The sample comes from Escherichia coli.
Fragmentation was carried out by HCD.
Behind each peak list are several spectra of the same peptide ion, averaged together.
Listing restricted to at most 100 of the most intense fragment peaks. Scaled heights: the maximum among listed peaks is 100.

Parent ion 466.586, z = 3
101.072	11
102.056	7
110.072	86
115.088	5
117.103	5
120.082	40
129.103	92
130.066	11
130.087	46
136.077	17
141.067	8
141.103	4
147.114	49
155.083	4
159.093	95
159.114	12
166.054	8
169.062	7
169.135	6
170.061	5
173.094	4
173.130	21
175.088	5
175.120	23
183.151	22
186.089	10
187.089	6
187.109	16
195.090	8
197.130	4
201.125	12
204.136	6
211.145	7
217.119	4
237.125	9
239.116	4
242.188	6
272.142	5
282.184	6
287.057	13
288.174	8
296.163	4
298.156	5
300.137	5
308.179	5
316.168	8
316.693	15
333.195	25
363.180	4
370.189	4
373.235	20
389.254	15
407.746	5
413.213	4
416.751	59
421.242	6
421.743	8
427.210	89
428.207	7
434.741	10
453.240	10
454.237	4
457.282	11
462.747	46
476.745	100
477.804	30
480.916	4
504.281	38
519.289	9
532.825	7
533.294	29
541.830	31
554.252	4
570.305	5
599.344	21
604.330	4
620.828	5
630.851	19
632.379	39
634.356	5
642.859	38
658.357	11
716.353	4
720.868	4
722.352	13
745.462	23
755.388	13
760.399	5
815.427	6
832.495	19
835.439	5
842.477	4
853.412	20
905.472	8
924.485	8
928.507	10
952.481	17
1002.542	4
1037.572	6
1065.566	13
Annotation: y(1) +K 147.114; y(2) +W 333.195; y(11)^2 630.851; b(2) +HG 195.090; b(7)^2 370.189; b(8) +N 853.412; b(8)^2 427.210; b(9) +V 952.481; b(9)^2 476.745; b(10) +L 1065.566; y(1)-H2O 129.103; y(1)-NH3 130.087; y(2)-NH3 316.168; b(5)-NH3 554.252; a(9) 924.485; a(10) 1037.572; imm. H 110.072; imm. Y 136.077; imm. W 159.093
Possible peptides:
- HGYRGPANVLWK (very strong, 99%)
Elemental formula: C65H96N20O15; From protein: Penicillin-binding protein 1A (mrcA, P02918); Protein positions: 314-325